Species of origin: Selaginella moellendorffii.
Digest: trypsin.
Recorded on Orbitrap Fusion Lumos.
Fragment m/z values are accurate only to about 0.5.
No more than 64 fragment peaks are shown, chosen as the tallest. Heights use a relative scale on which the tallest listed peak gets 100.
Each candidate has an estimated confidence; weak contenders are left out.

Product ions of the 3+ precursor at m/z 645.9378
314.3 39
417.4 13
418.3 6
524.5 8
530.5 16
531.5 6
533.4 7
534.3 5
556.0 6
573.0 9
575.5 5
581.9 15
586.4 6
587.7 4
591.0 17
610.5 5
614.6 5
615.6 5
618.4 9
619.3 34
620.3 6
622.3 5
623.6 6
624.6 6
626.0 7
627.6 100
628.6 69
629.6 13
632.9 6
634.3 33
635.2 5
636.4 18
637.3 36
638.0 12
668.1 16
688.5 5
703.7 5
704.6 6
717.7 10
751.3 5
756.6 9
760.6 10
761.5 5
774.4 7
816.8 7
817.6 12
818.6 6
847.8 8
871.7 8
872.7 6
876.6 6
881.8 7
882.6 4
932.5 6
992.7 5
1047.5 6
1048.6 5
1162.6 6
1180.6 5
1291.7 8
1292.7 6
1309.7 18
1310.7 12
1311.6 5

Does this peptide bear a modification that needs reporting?
Yes, it carries oxidation on M4.

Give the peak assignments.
{"417.4": "y3", "530.5": "y4", "627.6": "y5", "314.3": "y5²⁺", "756.6": "y6", "871.7": "y7", "533.4": "b8²⁺", "1180.6": "b9", "591.0": "b9²⁺", "1309.7": "b10", "760.6": "b12²⁺", "610.5": "y5-NH3", "688.5": "b5-H2O", "932.5": "b7-H2O", "1047.5": "b8-H2O", "581.9": "b9-H2O²⁺", "531.5": "y4 13C", "872.7": "y7 13C", "1048.6": "b8-H2O 13C", "1310.7": "b10 13C"}

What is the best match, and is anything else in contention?
EYHM[+15.9949]EEDDDEPILER
How sure: very high

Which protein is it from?
Nucleosome assembly protein (SELMODRAFT_443393, D8S0Z8), residues 157 to 171 (not unique: other genes encoding it, 1).

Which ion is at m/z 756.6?
The peak at m/z 756.6 is the ion y6, which here means the last 6 residues (EPILER), charge 1+.

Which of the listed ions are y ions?
y3, y4, y5, y6 and y7.